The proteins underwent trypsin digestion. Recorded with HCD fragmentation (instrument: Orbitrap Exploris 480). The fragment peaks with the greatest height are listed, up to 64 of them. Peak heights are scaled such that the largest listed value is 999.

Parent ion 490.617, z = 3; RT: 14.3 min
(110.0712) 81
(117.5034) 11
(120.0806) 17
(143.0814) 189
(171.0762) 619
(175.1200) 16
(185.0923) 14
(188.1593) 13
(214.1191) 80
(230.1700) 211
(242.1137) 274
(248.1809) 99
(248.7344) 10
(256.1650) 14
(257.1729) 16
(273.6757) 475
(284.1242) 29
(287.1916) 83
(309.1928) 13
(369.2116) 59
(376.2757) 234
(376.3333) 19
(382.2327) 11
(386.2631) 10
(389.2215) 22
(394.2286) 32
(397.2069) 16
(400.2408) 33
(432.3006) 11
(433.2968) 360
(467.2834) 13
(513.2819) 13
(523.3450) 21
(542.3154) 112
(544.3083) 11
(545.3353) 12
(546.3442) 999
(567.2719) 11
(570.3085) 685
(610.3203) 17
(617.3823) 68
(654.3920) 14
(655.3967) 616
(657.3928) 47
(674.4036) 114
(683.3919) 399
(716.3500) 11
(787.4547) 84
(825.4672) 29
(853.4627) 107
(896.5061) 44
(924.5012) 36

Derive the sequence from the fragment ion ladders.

Charge 3+ and m/z 490.617 put the neutral mass of the precursor at 1468.829 Da.

y series, reading in from the C-terminus, initial value water plus a proton (19.018):
y1 376.2757: +357.2579 = K(+229.16)
y2 433.2968: +57.0211 = G
y3 546.3442: +113.0474 = P(+15.99)
y4 617.3823: +71.0381 = A
y5 674.4036: +57.0213 = G
y6 787.4547: +113.0511 = P(+15.99)
Last y ion to whole peptide (MH+): 682.38 = a gap (residues unknown)

Reading the b ions from the N-terminus, with a proton (1.007) as the start:
b1 287.1916: +286.1843 = G with the terminal +229.16
b2 400.2408: +113.0492 = P(+15.99)
b3 513.2819: +113.0411 = P(+15.99)
b4 570.3085: +57.0266 = G
b5 683.3919: +113.0834 = L/I
b 853.4627: +170.0708 = a gap (residues unknown)
b 924.5012: +71.0385 = A
Final b -> MH+ less water: 527.32 = a gap (residues unknown)

The matched peptide is [TMT6plex]-GP[Oxidation]P[Oxidation]GIP[Oxidation]GAP[Oxidation]GK[TMT6plex], calculated mass 1468.829 Da. Caveat: nothing in these steps tells L from I.

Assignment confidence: 0.90
Fragment ions:
m/z 546.3442: y3
m/z 570.3085: b4
m/z 171.0762: internal P[Oxidation]G
m/z 655.3967: a5
m/z 273.6757: y3 2+
m/z 683.3919: b5
m/z 433.2968: y2
m/z 242.1137: internal P[Oxidation]GA
m/z 376.2757: y1
m/z 230.1700: intact tag
m/z 143.0814: internal P[Oxidation]G-CO
m/z 674.4036: y5
m/z 542.3154: a4
m/z 853.4627: b7
m/z 787.4547: y6
m/z 287.1916: b1
m/z 617.3823: y4
m/z 896.5061: a8
m/z 924.5012: b8
m/z 400.2408: b2
m/z 394.2286: y6 2+
m/z 825.4672: a7
m/z 284.1242: internal P[Oxidation]P[Oxidation]G
m/z 397.2069: internal P[Oxidation]P[Oxidation]GI
m/z 185.0923: internal AP[Oxidation]
m/z 513.2819: b3
m/z 309.1928: y4 2+
m/z 382.2327: b2-H2O